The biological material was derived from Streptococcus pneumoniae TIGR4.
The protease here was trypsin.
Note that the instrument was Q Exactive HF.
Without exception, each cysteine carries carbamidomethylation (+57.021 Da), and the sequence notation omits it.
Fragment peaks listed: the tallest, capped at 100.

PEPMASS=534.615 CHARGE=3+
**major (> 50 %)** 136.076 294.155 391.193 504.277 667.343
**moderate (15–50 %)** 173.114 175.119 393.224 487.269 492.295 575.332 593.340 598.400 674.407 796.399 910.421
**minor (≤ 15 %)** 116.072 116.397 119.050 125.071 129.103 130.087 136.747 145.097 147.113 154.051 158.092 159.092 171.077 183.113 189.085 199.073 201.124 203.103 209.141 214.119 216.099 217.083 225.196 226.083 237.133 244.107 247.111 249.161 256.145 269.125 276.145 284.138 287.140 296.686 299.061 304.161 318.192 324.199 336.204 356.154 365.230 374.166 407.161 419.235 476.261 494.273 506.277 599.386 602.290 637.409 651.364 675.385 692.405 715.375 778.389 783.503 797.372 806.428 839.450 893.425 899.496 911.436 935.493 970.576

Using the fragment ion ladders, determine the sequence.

Since the precursor at m/z 534.615 has charge 3+, its neutral mass is 1600.823 Da.

From a start of water plus a proton (19.018), the y ions read from the C-terminal end:
y1 175.119: +156.101 = R
y2 304.161: +129.042 = E
y3 391.193: +87.032 = S
y4 504.277: +113.084 = L/I
y5 667.343: +163.066 = Y
y7 910.421: +243.078 = possibly D + Q, or E + N (order not shown)
Remaining mass between the last y ion and MH+: 691.41 = a gap (residues unknown)

b series from the N-terminal end, starting value H+ (1.007):
b ion 294.155: +293.148 = possibly H + R (order not shown)
b ion 393.224: +99.069 = V
b ion 492.295: +99.071 = V
b ion 593.340: +101.045 = T
b ion 692.405: +99.065 = V
b ion 935.493: +243.088 = possibly D + Q, or E + N, or G + W (order not shown)

These singly charged ions give only part of the sequence: (293.148 Da)VVTV(243.088 Da)YLSER. Any L could be I.

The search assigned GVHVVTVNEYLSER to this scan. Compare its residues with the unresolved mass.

Gap 293.148 -> GVH (293.149)
Gap 243.088 -> NE (243.086)
Its calculated mass is 1600.821 Da, and the precursor gives 1600.823.

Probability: 0.99
Identified fragments:
a2	129.103
immonium Y	136.076
y1-NH3	158.092
y1	175.119
internal VT-H2O	183.113
internal SE-CO	189.085
internal SE-H2O	199.073
internal VT	201.124
internal VH-CO	209.141
internal VN	214.119
internal SE	217.083
internal VH	237.133
b3-H2O	276.145
b3	294.155
y2	304.161
internal VHV	336.204
a4	365.230
y3-NH3	374.166
y3	391.193
b4	393.224
b5	492.295
y4	504.277
b6-H2O	575.332
b6	593.340
y5	667.343
b7	692.405
y7	910.421
b9	935.493